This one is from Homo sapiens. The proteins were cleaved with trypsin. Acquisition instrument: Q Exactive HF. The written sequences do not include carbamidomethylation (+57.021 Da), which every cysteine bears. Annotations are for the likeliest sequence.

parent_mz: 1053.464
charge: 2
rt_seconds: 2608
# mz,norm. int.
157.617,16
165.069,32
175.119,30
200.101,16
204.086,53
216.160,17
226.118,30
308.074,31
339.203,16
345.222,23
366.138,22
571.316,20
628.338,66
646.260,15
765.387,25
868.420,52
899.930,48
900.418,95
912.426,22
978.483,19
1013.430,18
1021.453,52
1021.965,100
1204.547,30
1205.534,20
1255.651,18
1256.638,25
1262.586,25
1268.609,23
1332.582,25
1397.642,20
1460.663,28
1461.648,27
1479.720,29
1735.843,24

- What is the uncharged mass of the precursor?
  Subtract 1.00728 from the m/z and multiply the result by 2: 2104.913 Da.

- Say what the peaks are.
  y6 628.338
parent-CH4SO++ 1021.453
y15++ 899.930
b2 308.074
y10 1204.547
y1 175.119
y12 1460.663
y11 1332.582
y7 765.387
y3 345.222
y8 912.426
y5 571.316
int. PQL 339.203
b5 646.260

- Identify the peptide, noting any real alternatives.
  M[+15.9949]CPQLQQYEM[+15.9949]HGPEGLR
How sure: 0.99

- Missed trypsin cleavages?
  It has none.

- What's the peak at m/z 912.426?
  m/z 912.426: y8, the last 8 residues (MHGPEGLR), charge 1+.

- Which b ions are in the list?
  b2 and b5.